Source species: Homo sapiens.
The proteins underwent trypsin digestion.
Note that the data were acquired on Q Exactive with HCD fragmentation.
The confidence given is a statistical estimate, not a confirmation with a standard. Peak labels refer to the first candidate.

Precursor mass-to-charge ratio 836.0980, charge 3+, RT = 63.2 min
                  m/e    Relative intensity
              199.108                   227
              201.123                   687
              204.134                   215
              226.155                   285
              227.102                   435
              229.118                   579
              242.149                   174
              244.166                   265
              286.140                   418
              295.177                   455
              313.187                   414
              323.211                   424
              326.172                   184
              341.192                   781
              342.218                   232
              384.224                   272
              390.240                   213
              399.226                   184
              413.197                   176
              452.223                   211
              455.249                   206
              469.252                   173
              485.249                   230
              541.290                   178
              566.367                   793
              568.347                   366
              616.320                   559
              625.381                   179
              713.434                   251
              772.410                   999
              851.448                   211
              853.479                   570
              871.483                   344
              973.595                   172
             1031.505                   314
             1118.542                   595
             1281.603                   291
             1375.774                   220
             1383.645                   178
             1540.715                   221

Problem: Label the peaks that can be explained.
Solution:
772.410: y7
341.192: y3
201.123: internal-ID-CO
1118.542: y10
229.118: internal-ID
853.479: b9
616.320: y5
295.177: b3-H2O
286.140: internal-GID
313.187: b3
568.347: b6
871.483: y8
1031.505: y9
1281.603: y11
384.224: b4
1540.715: y14
204.134: y2
452.223: y4-NH3
399.226: internal-IGID
242.149: b2
469.252: y4

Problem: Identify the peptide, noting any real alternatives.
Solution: (+42.01)-AKAAAIGIDLGTTYSC(+57.02)VGVFQHGK (prob. 0.99)